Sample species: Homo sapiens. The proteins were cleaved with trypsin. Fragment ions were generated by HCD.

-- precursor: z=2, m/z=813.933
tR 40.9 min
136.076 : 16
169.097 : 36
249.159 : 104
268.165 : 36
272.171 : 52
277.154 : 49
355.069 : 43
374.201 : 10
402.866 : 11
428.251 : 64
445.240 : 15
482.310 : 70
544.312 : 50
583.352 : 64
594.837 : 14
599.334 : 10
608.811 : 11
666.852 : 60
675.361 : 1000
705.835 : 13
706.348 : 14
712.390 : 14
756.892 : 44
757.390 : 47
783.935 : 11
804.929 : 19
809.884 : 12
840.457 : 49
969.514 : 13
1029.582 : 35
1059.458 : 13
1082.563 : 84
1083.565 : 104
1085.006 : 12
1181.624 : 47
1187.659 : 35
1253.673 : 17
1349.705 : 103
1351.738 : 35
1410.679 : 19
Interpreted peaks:
675.361: y(12) 2+
249.159: a(2)
1083.565: y(9) 13C
1349.705: y(12)
1082.563: y(9)
482.310: y(4)
583.352: y(5)
666.852: y(12)-NH3 2+
272.171: y(2)
544.312: b(5)
840.457: y(7)
277.154: b(2)
757.390: y(13) 2+ 13C
1181.624: y(10)
756.892: y(13) 2+
169.097: internal PA
268.165: internal PAV
804.929: parent-NH3 2+
136.076: imm(Y)
445.240: b(4)
712.390: y(6)
374.201: b(3)
ID: LYPAVNQQETPLPR via the M+1 peak (confidence 90%)
Modifications: none; Explained intensity: 84%; Cleavages seen: 10 of 13; Organism: Homo sapiens